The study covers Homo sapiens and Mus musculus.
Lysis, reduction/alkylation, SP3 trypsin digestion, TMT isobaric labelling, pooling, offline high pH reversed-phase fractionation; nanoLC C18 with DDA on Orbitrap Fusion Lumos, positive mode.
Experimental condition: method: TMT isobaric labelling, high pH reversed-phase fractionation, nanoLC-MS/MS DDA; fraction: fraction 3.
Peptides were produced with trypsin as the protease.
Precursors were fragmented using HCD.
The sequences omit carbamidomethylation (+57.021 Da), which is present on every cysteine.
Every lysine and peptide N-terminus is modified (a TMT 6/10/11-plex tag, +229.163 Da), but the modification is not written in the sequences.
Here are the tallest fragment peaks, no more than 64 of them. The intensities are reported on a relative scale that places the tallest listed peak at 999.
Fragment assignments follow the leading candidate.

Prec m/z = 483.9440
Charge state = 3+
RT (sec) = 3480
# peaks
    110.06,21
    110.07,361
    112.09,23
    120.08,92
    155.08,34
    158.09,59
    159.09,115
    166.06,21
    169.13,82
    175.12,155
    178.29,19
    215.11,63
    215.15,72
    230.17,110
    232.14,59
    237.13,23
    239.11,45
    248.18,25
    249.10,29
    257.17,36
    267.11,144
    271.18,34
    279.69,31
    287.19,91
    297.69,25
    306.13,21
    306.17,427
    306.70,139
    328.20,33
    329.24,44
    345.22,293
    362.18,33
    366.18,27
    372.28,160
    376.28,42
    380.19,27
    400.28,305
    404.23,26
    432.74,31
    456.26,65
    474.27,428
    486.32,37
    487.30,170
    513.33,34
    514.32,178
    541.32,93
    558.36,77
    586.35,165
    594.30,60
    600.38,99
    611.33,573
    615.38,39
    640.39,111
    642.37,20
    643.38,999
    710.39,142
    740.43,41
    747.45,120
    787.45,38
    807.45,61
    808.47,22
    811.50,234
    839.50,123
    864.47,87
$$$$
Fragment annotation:
| m/z | ion |
|---|---|
| 175.12 | y1+ +R |
| 232.14 | y2+ +G |
| 345.22 | y3+ +L |
| 474.27 | y4+ +E |
| 611.33 | y5+ +H |
| 306.17 | y5++ |
| 710.39 | y6+ +V |
| 807.45 | y7+ +P |
| 404.23 | y7++ |
| 864.47 | y8+ +G |
| 432.74 | y8++ |
| 287.19 | b1+ +G |
| 400.28 | b2+ +L |
| 586.35 | b3+ +W |
| 643.38 | b4+ +G |
| 740.43 | b5+ +P |
| 839.50 | b6+ +V |
| 158.09 | y1-NH3+ |
| 215.11 | y2-NH3+ |
| 328.20 | y3-NH3+ |
| 456.26 | y4-H2O+ |
| 594.30 | y5-NH3+ |
| 372.28 | a2+ |
| 558.36 | a3+ |
| 615.38 | a4+ |
| 811.50 | a6+ |
| 155.08 | int. GP |
| 237.13 | int. VH |
| 239.11 | int. HE-CO |
| 249.10 | int. HE-H2O |
| 267.11 | int. HE |
| 362.18 | int. HEL-H2O |
| 366.18 | int. VHE |
| 380.19 | int. HEL |
| 110.07 | immonium H |
| 112.09 | immonium R-NH3 |
| 159.09 | immonium W |
| 230.17 | intact tag |
Best hit: GLWGPVHELGR (very high, 99%)
Monoisotopic mass: 1448.8091 Da
Precursor error: +0.7 ppm
Share of listed intensity explained: 78%
Neutral mass: 1448.810 Da